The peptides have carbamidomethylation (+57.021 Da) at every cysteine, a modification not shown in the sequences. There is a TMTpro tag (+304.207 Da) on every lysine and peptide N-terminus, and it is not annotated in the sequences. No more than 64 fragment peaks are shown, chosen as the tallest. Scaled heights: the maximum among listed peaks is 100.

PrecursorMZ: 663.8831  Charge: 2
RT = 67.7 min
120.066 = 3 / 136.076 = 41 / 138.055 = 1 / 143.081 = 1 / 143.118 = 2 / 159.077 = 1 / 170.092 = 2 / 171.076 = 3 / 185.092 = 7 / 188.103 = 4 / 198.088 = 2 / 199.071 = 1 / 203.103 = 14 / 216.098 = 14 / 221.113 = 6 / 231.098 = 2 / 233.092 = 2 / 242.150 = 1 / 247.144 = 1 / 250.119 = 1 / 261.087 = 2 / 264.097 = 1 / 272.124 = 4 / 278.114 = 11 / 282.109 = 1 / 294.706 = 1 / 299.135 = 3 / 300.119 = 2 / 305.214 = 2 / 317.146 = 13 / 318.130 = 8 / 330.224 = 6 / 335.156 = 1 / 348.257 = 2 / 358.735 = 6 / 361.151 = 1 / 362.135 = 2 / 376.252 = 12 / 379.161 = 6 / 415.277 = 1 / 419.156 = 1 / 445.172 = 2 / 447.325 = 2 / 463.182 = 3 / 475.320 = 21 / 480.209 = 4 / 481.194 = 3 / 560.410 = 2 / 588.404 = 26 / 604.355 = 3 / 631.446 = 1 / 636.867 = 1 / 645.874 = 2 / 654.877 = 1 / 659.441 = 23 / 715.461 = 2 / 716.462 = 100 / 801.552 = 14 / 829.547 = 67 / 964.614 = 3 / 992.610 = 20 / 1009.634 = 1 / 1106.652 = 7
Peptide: AVLAGIYNTT, probability 99%
Cleavages seen: 9 of 9
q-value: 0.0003
Specificity: one end was not made by the enzyme
Order not shown by the fragments: none
Assigned peaks:
120.066 → y1
221.113 → y2
335.156 → y3
376.252 → b1
475.320 → b2
588.404 → b3
659.441 → b4
716.462 → b5
829.547 → b6
992.610 → b7
1106.652 → b8
203.103 → y2-H2O
317.146 → y3-H2O
318.130 → y3-NH3
480.209 → y4-H2O
481.194 → y4-NH3
348.257 → a1
447.325 → a2
560.410 → a3
631.446 → a4
801.552 → a6
964.614 → a7
654.877 → prec-H2O^2
188.103 → internal NT-CO
198.088 → internal NT-H2O
216.098 → internal NT
242.150 → internal LAG
250.119 → internal YN-CO
278.114 → internal YN
361.151 → internal YNT-H2O
379.161 → internal YNT
136.076 → imm. Y
305.214 → whole tag

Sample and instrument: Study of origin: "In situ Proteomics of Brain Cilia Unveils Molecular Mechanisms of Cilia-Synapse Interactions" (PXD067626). Organism(s): Mus musculus. The proteins had been digested by trypsin. Fragmentation was done with HCD.